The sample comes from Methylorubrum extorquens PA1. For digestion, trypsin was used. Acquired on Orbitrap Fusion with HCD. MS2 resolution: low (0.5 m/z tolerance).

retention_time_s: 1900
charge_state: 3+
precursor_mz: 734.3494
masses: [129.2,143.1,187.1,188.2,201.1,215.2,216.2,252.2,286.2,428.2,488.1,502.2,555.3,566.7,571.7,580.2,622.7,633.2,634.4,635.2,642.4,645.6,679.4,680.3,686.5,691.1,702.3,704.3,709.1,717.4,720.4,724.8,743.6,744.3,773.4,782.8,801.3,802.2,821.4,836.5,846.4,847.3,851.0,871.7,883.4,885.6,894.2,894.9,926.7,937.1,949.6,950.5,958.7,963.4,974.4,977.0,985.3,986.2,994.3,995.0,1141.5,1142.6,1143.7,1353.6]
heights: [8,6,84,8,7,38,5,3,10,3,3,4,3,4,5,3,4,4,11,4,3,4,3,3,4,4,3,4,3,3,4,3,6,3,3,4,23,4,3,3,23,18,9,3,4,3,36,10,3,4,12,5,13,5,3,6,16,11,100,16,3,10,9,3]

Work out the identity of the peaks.
634.4 y(5), 846.4 y(7) +PD, 974.4 y(8) +K, 1142.6 y(10) +PA, 679.4 y(12) 2+ +NT, 743.6 y(13) 2+ +Q, 801.3 y(14) 2+ +D, 894.2 y(16) 2+ +SV, 958.7 y(17) 2+ +E, 994.3 y(18) 2+ +A, 215.2 b(2) +TI, 286.2 b(3) +A, 502.2 b(5) +ES, 949.6 y(17)-H2O 2+, 187.1 a(2), 635.2 y(5) iso1, 1143.7 y(10) iso1

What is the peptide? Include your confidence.
* TIAESVDQNTPAKPDTERND (99%)

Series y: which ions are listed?
y5, y7, y8, y10, y12, y13, y14, y16, y17 and y18.

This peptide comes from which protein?
chorismate mutase (BK022_20690, A0A1S1P272), residues 96 to 115.

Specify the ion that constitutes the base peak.
m/z 994.3 corresponds to y(18) 2+, i.e. the last 18 residues (AESVDQNTPAKPDTERND), charge 2+.

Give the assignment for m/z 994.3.
The ion y(18) 2+ gives the peak at m/z 994.3; it corresponds to the last 18 residues (AESVDQNTPAKPDTERND), charge 2+.